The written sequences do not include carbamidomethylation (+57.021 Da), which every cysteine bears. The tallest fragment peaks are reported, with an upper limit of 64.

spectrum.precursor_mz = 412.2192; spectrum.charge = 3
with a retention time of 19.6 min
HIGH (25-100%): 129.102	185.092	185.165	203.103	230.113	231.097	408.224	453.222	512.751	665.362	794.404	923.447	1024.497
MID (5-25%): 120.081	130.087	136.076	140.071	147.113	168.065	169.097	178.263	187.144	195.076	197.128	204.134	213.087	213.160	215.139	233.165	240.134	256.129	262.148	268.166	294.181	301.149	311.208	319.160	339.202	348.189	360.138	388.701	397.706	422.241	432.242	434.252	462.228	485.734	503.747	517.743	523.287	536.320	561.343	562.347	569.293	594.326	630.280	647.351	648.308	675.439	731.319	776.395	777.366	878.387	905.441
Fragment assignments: 120.08: imm. F | 129.10: y1-H2O | 130.09: y1-NH3 | 147.11: y1 | 187.14: a2 | 197.13: b2-H2O | 215.14: b2 | 294.18: y2 | 397.71: y7²⁺ | 453.22: y8-H2O²⁺ | 462.23: y8²⁺ | 776.40: b8-H2O | 777.37: b8-NH3 | 794.40: b8 | 905.44: y8-H2O | 923.45: y8
Putative peptide: LTPEAANPFFK
How sure: 95%
Mods: none | Theoretical neutral mass: 1233.6394 Da | Protein: Ubiquitin carboxyl-terminal hydrolase 34 (Usp34, Q6ZQ93) | Location: 2632-2642 | Precursor neutral mass: 1233.636 Da | Residues whose order the peaks leave open: L1-T2, A5-P8
Apparently also in the isolation window: VITEEEKNFK [z=3] - 213.16: b2 | 408.22: y3 | 536.32: y4 | 665.36: y5 | 1024.50: y8

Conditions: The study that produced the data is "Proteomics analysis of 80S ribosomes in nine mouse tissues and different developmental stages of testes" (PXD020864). Material from Mus musculus was analysed. Conditions of this sample: material: liver; time: adult; extract: 80S ribosome (monosome) proteins. The protease used was trypsin. How were the spectra acquired? On Orbitrap Fusion Lumos, using HCD.